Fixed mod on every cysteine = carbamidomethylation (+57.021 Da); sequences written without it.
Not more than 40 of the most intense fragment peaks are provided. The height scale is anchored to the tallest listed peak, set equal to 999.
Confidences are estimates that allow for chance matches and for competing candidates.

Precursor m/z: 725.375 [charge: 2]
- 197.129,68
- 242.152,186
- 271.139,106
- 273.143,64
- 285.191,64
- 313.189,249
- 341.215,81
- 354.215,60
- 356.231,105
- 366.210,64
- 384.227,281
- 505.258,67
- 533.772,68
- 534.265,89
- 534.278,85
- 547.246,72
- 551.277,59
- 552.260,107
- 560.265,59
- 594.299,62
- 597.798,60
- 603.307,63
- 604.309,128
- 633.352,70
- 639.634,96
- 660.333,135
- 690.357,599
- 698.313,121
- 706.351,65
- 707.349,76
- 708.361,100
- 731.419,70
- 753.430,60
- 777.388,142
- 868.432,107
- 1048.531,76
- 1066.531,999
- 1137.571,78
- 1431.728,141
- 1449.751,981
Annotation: y7 at 868.432 | y9 at 1066.531 | y9^2 at 533.772 | y10 at 1137.571 | b3 at 242.152 | b4 at 313.189 | b5 at 384.227 | y9-H2O at 1048.531 | y13-NH3^2 at 660.333 | b5-H2O at 366.210 | a4 at 285.191 | a5 at 356.231 | p at 1449.751 | int(GAAA) at 271.139 | y9^2 13C at 534.278
Peptide: LGAAAPTGLFW(diox)GTR - 35%; else anything else - 65%
Observed mass: 1448.735 Da

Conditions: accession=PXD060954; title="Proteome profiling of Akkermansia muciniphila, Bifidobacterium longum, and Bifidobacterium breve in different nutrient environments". This one is from Akkermansia muciniphila ATCC BAA-835. Sample conditions: strain: ATCC BAA-835; treatment: monoculture; medium: BHI base medium; material: cell pellet; time: 24 h. The protease used was trypsin. Acquisition was done on timsTOF Pro.